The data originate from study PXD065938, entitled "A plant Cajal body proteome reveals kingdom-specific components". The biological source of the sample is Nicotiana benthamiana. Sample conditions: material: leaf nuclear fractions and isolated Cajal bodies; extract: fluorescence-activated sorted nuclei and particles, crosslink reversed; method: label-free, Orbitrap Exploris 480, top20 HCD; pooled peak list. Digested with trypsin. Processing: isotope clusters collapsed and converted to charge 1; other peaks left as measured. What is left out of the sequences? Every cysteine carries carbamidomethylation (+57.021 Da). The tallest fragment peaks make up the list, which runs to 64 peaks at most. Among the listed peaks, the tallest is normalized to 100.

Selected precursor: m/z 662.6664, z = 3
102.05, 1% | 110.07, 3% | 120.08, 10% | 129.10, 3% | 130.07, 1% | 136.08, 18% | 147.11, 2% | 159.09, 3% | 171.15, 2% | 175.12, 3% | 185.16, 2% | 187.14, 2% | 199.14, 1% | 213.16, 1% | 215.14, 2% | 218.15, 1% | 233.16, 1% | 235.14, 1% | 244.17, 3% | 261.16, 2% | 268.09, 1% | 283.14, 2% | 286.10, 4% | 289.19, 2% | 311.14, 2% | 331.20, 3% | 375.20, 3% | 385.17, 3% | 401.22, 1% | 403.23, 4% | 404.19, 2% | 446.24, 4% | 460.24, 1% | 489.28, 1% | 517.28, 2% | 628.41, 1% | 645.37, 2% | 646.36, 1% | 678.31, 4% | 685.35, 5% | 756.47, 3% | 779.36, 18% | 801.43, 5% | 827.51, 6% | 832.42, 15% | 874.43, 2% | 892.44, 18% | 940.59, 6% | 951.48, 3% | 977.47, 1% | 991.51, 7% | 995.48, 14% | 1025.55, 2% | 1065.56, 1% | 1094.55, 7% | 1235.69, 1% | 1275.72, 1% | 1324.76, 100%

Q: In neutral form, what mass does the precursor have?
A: Computed: 1984.977 Da. Method: (m/z − 1.00728) × 3.

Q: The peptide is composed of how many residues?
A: It contains 16 residues.

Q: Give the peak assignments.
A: 102.05: E immonium, 120.08: F immonium, 129.10: y1-H2O, 136.08: Y immonium, 147.11: y1, 159.09: W immonium, 185.16: internal VI-CO, 187.14: internal IT-CO, 213.16: internal VI, 215.14: internal IT, 244.17: y2, 283.14: internal FY-CO, 311.14: internal FY, 331.20: y3, 460.24: y4, 678.31: y5, 685.35: b6, 779.36: y6, 832.42: b7, 874.43: y7-H2O, 892.44: y7, 977.47: b8-H2O, 991.51: y8, 995.48: b8, 1094.55: b9

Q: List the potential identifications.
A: KAQVEEFYVITW[Dioxidation]ESPK
How sure: fairly high

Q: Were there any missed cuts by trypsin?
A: 1, on the C-terminal side of K1.

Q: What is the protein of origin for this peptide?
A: Photosystem I reaction center subunit II, chloroplastic (psaD, P29302, Nicotiana sylvestris), residues 87 to 102; number of other genes with the same peptide: 2.